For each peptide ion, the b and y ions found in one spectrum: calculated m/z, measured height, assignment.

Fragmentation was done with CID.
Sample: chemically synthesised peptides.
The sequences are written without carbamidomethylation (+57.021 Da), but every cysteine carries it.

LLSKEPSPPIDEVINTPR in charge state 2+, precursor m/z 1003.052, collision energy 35
[314.21:1] "b3",
[373.22:1] "y3",
[442.30:6] "b4",
[487.26:4] "y4",
[571.34:39] "b5",
[600.35:6] "y5",
[625.84:7] "y11²⁺",
[668.40:2] "b6",
[669.36:1] "y12²⁺",
[699.41:4] "y6",
[717.88:3] "y13²⁺",
[755.43:8] "b7",
[782.40:2] "y14²⁺",
[828.46:18] "y7",
[846.45:10] "y15²⁺",
[852.48:1] "b8",
[889.97:17] "y16²⁺",
[943.48:4] "y8",
[949.54:5] "b9",
[1062.62:1] "b10",
[1153.62:4] "y10",
[1177.65:9] "b11",
[1250.67:29] "y11",
[1306.69:2] "b12",
[1337.71:5] "y12",
[1405.76:2] "b13",
[1434.76:100] "y13",
[1518.84:2] "b14",
[1563.80:9] "y14",
[1632.88:2] "b15"

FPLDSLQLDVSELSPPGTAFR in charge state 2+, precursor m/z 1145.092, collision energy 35
[473.24:3] "b4",
[551.29:3] "y5",
[648.35:6] "y6",
[673.36:2] "b6",
[745.40:100] "y7",
[801.41:4] "b7",
[832.43:39] "y8",
[914.50:5] "b8",
[945.52:15] "y9",
[1029.53:10] "b9",
[1071.56:2] "y20²⁺",
[1074.56:8] "y10",
[1128.59:12] "b10",
[1161.59:23] "y11",
[1215.63:2] "b11",
[1260.66:13] "y12",
[1344.67:4] "b12",
[1375.69:17] "y13",
[1457.75:11] "b13",
[1488.77:10] "y14",
[1544.78:18] "b14",
[1616.83:6] "y15",
[1816.94:3] "y17",
[1931.97:1] "y18"

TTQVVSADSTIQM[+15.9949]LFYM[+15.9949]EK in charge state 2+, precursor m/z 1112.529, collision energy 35
[331.16:3] "b3",
[423.19:34] "y3",
[430.23:18] "b4",
[529.30:22] "b5",
[586.25:76] "y4",
[616.33:10] "b6",
[617.80:3] "y9²⁺",
[668.32:1] "y10²⁺",
[687.37:17] "b7",
[733.32:93] "y5",
[802.39:18] "b8",
[804.87:3] "y13²⁺",
[846.41:46] "y6",
[848.38:5] "y14²⁺",
[889.43:13] "b9",
[897.92:7] "y15²⁺",
[947.45:7] "y16²⁺",
[990.47:15] "b10",
[993.44:58] "y7",
[1011.48:14] "y17²⁺",
[1062.01:2] "y18²⁺",
[1103.56:34] "b11",
[1121.50:22] "y8",
[1231.62:12] "b12",
[1234.58:47] "y9",
[1335.63:36] "y10",
[1378.65:19] "b13",
[1422.66:65] "y11",
[1491.74:39] "b14",
[1537.69:78] "y12",
[1608.73:39] "y13",
[1638.80:46] "b15",
[1695.76:100] "y14",
[1794.83:27] "y15",
[1801.87:23] "b16",
[1893.90:6] "y16",
[1948.90:8] "b17"

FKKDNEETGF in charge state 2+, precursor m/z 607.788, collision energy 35
[223.11:23] "y2",
[276.17:28] "b2",
[317.17:2] "b5²⁺",
[324.16:26] "y3",
[381.69:5] "b6²⁺",
[404.27:10] "b3",
[446.21:11] "b7²⁺",
[453.20:14] "y4",
[470.21:9] "y8²⁺",
[496.74:79] "b8²⁺",
[519.29:41] "b4",
[525.25:96] "b9²⁺",
[534.25:100] "y9²⁺",
[582.24:12] "y5",
[633.34:13] "b5",
[696.28:24] "y6",
[762.38:36] "b6",
[811.31:9] "y7",
[891.42:80] "b7",
[939.41:99] "y8",
[992.47:28] "b8",
[1049.49:15] "b9",
[1067.50:14] "y9"

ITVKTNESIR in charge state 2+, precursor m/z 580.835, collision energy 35
[175.12:2] "y1",
[215.14:3] "b2",
[288.20:1] "y2",
[314.21:1] "b3",
[329.20:1] "b6²⁺",
[375.24:13] "y3",
[424.24:28] "y7²⁺",
[442.30:5] "b4",
[473.77:53] "y8²⁺",
[493.78:1] "b9²⁺",
[504.28:5] "y4",
[524.29:34] "y9²⁺",
[543.35:7] "b5",
[618.32:21] "y5",
[657.39:2] "b6",
[719.37:100] "y6",
[786.44:7] "b7",
[847.46:40] "y7",
[946.53:22] "y8",
[986.55:3] "b9",
[1047.58:1] "y9"

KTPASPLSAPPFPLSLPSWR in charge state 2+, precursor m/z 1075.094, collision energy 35
[485.27:2] "b5",
[545.28:13] "y4",
[648.86:9] "y11²⁺",
[658.37:3] "y5",
[695.41:2] "b7",
[745.40:4] "y6",
[746.41:3] "b15²⁺",
[782.44:3] "b8",
[853.48:27] "b9",
[876.48:2] "y16²⁺",
[950.53:2] "b10",
[955.54:13] "y8",
[960.52:24] "y18²⁺",
[1011.05:10] "y19²⁺",
[1047.58:3] "b11",
[1102.60:1] "y9",
[1194.65:7] "b12",
[1199.66:6] "y10",
[1296.71:100] "y11",
[1367.75:13] "y12",
[1404.79:2] "b14",
[1454.78:11] "y13",
[1567.86:2] "y14",
[1604.90:6] "b16",
[1664.92:14] "y15",
[1751.95:3] "y16",
[1920.04:1] "y18"

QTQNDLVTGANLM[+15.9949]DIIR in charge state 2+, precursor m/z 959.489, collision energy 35
[288.20:2] "y2",
[401.29:6] "y3",
[472.22:2] "b4",
[516.31:8] "y4",
[587.24:5] "b5",
[663.35:9] "y5",
[666.37:6] "y12²⁺",
[700.33:6] "b6",
[723.88:2] "y13²⁺",
[776.43:14] "y6",
[799.39:17] "b7",
[844.94:8] "y15²⁺",
[890.48:33] "y7",
[895.46:8] "y16²⁺",
[900.44:3] "b8",
[1018.53:49] "y9",
[1028.50:8] "b10",
[1119.58:100] "y10",
[1142.54:2] "b11",
[1218.65:30] "y11",
[1255.63:2] "b12",
[1331.74:10] "y12",
[1446.76:5] "y13",
[1517.69:1] "b14",
[1560.81:2] "y14",
[1743.86:3] "b16"

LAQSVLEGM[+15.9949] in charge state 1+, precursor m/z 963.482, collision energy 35
[313.19:4] "b3",
[352.12:1] "y3",
[465.20:26] "y4",
[499.29:12] "b5",
[564.27:5] "y5",
[612.37:25] "b6",
[651.30:17] "y6",
[741.41:60] "b7",
[779.36:100] "y7",
[798.44:69] "b8",
[850.40:5] "y8"

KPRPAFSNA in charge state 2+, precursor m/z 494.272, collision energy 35
[204.10:8] "y2",
[226.15:5] "b2",
[240.16:4] "b4²⁺",
[291.13:9] "y3",
[349.21:6] "b6²⁺",
[381.70:2] "y7²⁺",
[382.26:17] "b3",
[392.73:15] "b7²⁺",
[430.22:13] "y8²⁺",
[438.20:79] "y4",
[449.75:72] "b8²⁺",
[479.31:22] "b4",
[509.24:3] "y5",
[550.35:12] "b5",
[606.29:100] "y6",
[697.41:37] "b6",
[762.39:8] "y7",
[784.45:18] "b7",
[859.44:68] "y8",
[898.49:2] "b8"

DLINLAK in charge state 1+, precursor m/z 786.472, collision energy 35
[229.12:7] "b2",
[331.23:19] "y3",
[342.20:19] "b3",
[445.28:60] "y4",
[456.25:79] "b4",
[558.36:33] "y5",
[569.33:100] "b5",
[640.37:43] "b6",
[671.45:91] "y6"

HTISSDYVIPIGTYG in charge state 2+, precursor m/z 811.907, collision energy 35
[397.17:2] "y4",
[526.26:2] "b5",
[607.31:85] "y6",
[720.39:10] "y7",
[774.39:7] "b14²⁺",
[903.42:11] "b8",
[1016.50:100] "b9",
[1226.64:5] "b11",
[1384.70:2] "y13"

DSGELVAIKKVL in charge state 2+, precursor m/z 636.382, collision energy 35
[231.17:7] "y2",
[359.27:18] "y3",
[385.78:9] "y7²⁺",
[389.13:14] "b4",
[442.32:9] "y8²⁺",
[457.25:5] "b9²⁺",
[487.36:39] "y4",
[502.21:27] "b5",
[506.84:14] "y9²⁺",
[521.30:11] "b10²⁺",
[535.35:25] "y10²⁺",
[570.83:100] "b11²⁺",
[578.87:45] "y11²⁺",
[600.44:25] "y5",
[601.28:32] "b6",
[671.48:48] "y6",
[672.32:36] "b7",
[770.55:39] "y7",
[785.40:32] "b8",
[883.63:23] "y8",
[913.50:5] "b9",
[1012.68:9] "y9",
[1041.59:32] "b10",
[1069.70:2] "y10"

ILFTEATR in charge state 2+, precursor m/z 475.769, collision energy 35
[175.12:2] "y1",
[227.18:40] "b2",
[276.17:3] "y2",
[347.20:8] "y3",
[362.68:12] "y6²⁺",
[374.24:9] "b3",
[419.23:2] "y7²⁺",
[577.29:25] "y5",
[604.33:5] "b5",
[675.37:2] "b6",
[724.36:100] "y6",
[837.45:6] "y7"